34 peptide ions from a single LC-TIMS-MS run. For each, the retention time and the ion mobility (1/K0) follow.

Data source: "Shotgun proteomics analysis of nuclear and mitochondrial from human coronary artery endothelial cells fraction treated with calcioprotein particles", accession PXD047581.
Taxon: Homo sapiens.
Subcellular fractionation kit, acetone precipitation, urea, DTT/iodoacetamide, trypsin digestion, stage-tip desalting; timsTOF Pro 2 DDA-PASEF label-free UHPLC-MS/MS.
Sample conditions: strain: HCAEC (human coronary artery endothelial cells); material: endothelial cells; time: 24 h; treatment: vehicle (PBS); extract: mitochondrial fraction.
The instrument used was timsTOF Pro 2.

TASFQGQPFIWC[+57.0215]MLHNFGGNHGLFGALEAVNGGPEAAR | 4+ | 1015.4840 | 52.2 min | 1.060
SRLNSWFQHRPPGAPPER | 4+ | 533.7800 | 18.6 min | 0.858
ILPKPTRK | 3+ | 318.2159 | 7.5 min | 0.700
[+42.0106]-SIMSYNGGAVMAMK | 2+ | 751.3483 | 42.4 min | 1.078
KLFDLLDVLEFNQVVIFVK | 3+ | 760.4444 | 54.4 min | 0.929
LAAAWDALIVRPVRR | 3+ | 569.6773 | 34.3 min | 0.836
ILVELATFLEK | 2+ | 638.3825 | 49.2 min | 0.952
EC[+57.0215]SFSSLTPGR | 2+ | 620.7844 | 20.6 min | 0.919
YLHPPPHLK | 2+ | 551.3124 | 10.1 min | 0.863
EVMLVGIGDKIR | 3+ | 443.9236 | 30.5 min | 0.792
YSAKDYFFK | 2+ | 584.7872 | 21.9 min | 0.918
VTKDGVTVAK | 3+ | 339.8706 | 7.9 min | 0.697
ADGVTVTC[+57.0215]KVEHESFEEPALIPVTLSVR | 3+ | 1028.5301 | 43.0 min | 1.131
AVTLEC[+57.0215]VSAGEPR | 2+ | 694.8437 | 21.6 min | 0.946
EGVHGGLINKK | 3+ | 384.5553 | 7.8 min | 0.699
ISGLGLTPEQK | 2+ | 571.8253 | 21.7 min | 0.904
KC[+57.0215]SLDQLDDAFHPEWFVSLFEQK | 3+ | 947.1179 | 51.7 min | 1.025
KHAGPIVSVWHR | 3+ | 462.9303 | 12.2 min | 0.805
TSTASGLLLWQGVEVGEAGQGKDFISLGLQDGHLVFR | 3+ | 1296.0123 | 51.4 min | 1.310
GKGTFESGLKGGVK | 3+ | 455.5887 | 9.5 min | 0.786
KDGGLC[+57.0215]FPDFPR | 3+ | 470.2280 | 32.7 min | 0.766
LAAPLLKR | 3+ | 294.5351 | 15.8 min | 0.703
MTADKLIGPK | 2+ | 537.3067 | 14.1 min | 0.872
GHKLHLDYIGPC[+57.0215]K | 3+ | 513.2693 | 13.9 min | 0.775
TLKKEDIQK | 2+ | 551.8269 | 7.2 min | 0.849
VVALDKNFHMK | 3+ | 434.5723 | 16.7 min | 0.738
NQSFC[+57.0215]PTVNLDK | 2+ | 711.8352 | 23.9 min | 0.980
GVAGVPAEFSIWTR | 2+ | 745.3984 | 43.9 min | 0.995
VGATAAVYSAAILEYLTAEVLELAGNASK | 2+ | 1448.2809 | 54.7 min | 1.433
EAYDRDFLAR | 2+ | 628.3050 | 18.5 min | 0.922
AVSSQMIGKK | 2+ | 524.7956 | 8.4 min | 0.869
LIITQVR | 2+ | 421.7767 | 20.1 min | 0.778
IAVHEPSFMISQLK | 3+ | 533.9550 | 34.2 min | 0.808
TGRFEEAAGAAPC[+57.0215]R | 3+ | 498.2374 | 10.9 min | 0.845